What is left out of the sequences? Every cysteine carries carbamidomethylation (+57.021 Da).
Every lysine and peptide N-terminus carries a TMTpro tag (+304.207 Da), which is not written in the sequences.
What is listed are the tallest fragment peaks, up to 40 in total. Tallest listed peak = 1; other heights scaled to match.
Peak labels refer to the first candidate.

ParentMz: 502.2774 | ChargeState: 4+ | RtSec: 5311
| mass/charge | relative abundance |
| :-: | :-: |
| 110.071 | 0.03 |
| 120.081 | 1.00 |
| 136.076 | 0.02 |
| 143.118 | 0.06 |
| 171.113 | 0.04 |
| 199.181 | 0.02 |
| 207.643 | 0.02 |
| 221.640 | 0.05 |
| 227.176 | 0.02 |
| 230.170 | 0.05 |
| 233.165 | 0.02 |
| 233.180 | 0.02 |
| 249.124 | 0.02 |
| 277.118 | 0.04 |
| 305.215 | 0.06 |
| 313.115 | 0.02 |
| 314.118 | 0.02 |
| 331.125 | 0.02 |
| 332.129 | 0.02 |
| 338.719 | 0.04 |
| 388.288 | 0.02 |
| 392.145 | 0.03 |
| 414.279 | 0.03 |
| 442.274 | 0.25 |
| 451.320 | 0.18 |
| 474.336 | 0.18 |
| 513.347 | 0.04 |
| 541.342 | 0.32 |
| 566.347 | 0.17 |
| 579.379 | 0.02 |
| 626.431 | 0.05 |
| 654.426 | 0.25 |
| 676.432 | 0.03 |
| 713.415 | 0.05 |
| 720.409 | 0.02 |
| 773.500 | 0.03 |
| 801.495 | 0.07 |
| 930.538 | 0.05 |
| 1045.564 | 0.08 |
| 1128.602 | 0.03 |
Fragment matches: 451.320 (y_1 +K); 566.347 (y_2 +D); 713.415 (y_3 +F); 442.274 (b_1 +H); 221.640 (b_1++); 541.342 (b_2 +V); 654.426 (b_3 +L); 801.495 (b_4 +F); 930.538 (b_5 +E); 1045.564 (b_6 +D); 1128.602 (b_7-H2O); 414.279 (a_1); 513.347 (a_2); 626.431 (a_3); 773.500 (a_4); 249.124 (internal TF); 277.118 (internal FE); 392.145 (internal FED); 110.071 (immonium H); 120.081 (immonium F); 305.215 (cleaved tag)
Interpretation: HVLFEDTFFDK (99%)
Elemental formula: C83[13C]14H142N16[15N]4O25; Calculated monoisotopic mass: 2005.0806 Da; Share of listed intensity explained: 81%; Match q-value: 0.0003; Protein match: Synaptic vesicle glycoprotein 2B (Sv2b, Q63564); Protein positions: 466-476; Species: Rattus norvegicus; Neutral mass: 2005.080 Da; Residues whose order the peaks leave open: T7-F8

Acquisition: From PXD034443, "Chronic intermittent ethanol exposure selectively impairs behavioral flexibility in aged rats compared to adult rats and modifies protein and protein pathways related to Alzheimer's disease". Taxonomy: Rattus norvegicus. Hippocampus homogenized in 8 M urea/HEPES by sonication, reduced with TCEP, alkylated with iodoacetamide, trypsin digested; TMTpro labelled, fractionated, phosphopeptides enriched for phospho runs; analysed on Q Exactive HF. The sample: material: hippocampus; time: young adult (8 weeks old at start); tmt mix: ethanol gavage and water gavage rats; fraction: 5. Digestion enzyme: trypsin. The peptides were measured on Q Exactive HF.